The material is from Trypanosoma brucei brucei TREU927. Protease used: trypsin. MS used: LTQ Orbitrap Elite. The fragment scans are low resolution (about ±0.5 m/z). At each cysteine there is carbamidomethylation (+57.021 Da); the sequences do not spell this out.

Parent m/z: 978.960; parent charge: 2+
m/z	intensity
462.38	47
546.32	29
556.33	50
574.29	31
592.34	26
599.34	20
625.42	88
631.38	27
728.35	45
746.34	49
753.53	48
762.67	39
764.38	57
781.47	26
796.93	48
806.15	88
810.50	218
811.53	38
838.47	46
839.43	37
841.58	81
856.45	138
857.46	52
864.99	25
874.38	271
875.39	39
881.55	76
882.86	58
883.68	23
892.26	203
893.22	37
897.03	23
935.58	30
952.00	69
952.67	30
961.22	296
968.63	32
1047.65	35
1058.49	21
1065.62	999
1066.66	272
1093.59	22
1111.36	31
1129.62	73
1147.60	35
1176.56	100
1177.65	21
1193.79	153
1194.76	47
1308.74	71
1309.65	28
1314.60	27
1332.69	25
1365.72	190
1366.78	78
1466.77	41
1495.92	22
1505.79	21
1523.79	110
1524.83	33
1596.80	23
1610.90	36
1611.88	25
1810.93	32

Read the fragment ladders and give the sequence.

In neutral form, the 2+ precursor at m/z 978.960 has a mass of 1955.905 Da.

y ions read from the C-terminal end; the starting point is water plus a proton (19.018):
y? 462.38: +443.36 = an unassigned stretch
y? 625.42: +163.04 = Y
y? 753.53: +128.11 = K/Q
y? 810.50: +56.97 = G
y? 881.55: +71.05 = A
y? 968.63: +87.08 = S
y? 1065.62: +96.99 = P
y? 1193.79: +128.17 = K/Q
y? 1308.74: +114.95 = D
y? 1365.72: +56.98 = G
y? 1466.77: +101.05 = T
y? 1523.79: +57.02 = G
y? 1610.90: +87.11 = S
Spacing between the final y ion and MH+: 346.01 = possibly C(+57.02) + W (order not shown)

From the N-terminus, the b series, with one proton (1.007) as its origin:
b? 592.34: +591.33 = an unassigned stretch
b? 764.38: +172.04 = possibly A + T, or D + G (order not shown)
b? 1147.60: +383.22 = an unassigned stretch
b? 1332.69: +185.09 = possibly A + N, or G + K/Q (order not shown)
b? 1596.80: +264.11 = possibly T + Y (order not shown)
b? 1810.93: +214.13 = possibly D + V, or L/I + T (order not shown)
What is left from the last b ion to MH+ less water: 127.97 = K/Q

b 1596.80 plus y 462.38 differs from the neutral mass plus two protons by 101.26 = T

Combined: {346.01}SGTGD(K/Q)PSAG(K/Q)YT{214.13}(K/Q). These steps give only the mass of each gap.

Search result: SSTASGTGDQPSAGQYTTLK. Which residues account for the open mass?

346.01 = SSTA (calculated 346.149)
214.13 = TL (calculated 214.132)
Peptide mass: 1955.907 Da (calculated).

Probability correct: 99%
What each peak is: 462.38 -> y4, 574.29 -> b7-H2O, 592.34 -> b7, 625.42 -> y5, 631.38 -> b8-H2O, 746.34 -> b9-H2O, 753.53 -> y6, 764.38 -> b9, 806.15 -> y16(2+), 810.50 -> y7, 811.53 -> y7 isotope, 841.58 -> y17(2+), 874.38 -> b10-H2O, 881.55 -> y8, 892.26 -> y18(2+) or b10, 935.58 -> y19(2+), 968.63 -> y9, 1047.65 -> y10-H2O, 1058.49 -> b12-H2O, 1065.62 -> y10, 1066.66 -> y10 isotope, 1129.62 -> b13-H2O, 1147.60 -> b13, 1176.56 -> a14 or y11-NH3, 1193.79 -> y11, 1194.76 -> y11 isotope, 1308.74 -> y12, 1309.65 -> y12 isotope, 1314.60 -> b15-H2O, 1332.69 -> b15, 1365.72 -> y13, 1366.78 -> y13 isotope, 1466.77 -> y14, 1505.79 -> y15-H2O, 1523.79 -> y15, 1524.83 -> y15 isotope, 1596.80 -> b17, 1610.90 -> y16, 1611.88 -> y16 isotope, 1810.93 -> b19